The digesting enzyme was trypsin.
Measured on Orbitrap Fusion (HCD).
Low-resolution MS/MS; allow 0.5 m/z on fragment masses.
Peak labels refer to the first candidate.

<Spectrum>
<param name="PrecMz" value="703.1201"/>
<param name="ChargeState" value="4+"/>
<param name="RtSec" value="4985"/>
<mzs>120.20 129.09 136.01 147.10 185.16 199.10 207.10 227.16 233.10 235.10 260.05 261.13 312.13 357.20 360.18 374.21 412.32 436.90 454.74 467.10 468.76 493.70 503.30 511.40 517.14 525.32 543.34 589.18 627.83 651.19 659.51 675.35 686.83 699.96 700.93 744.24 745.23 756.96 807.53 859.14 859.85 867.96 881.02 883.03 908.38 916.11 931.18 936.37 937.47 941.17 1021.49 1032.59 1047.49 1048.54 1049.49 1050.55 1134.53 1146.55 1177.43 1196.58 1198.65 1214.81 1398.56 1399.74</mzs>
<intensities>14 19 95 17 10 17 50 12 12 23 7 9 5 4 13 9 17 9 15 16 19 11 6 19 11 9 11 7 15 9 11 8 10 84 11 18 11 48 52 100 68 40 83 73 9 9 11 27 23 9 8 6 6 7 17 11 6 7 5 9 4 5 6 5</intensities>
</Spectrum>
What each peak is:
- y1 +K, 147.10
- y4 +GGV, 360.18
- y9++, 493.70
- y10++ +V, 543.34
- y12++ +TD, 651.19
- y13 +P, 1398.56
- y13++, 699.96
- y13+++, 467.10
- y14++ +N, 756.96
- y15++ +T, 807.53
- y16++ +F, 881.02
- y23+++, 859.14
- y24+++ +A, 883.03
- b2 +YA, 235.10
- b7++, 412.32
- b8 +L, 936.37
- b8++, 468.76
- b9 +L, 1049.49
- b9++, 525.32
- b10 +F, 1196.58
- y1-H2O, 129.09
- b9-NH3, 1032.59
- a2, 207.10
- a8, 908.38
- a9, 1021.49
- Imm-F, 120.20
- Imm-Y, 136.01
- b9 isotope, 1050.55
- y13 isotope, 1399.74
Peptide call: YAGERVM[+15.9949]LLFTNPTDVERLVEGGVK
P(correct): 50%
Next best: YAGERVM[+15.9949]LLFTNPTDVERIVEGGVK (prob. 50%)
Mass alone cannot separate the I and L versions.
Precursor neutral mass: 2808.451 Da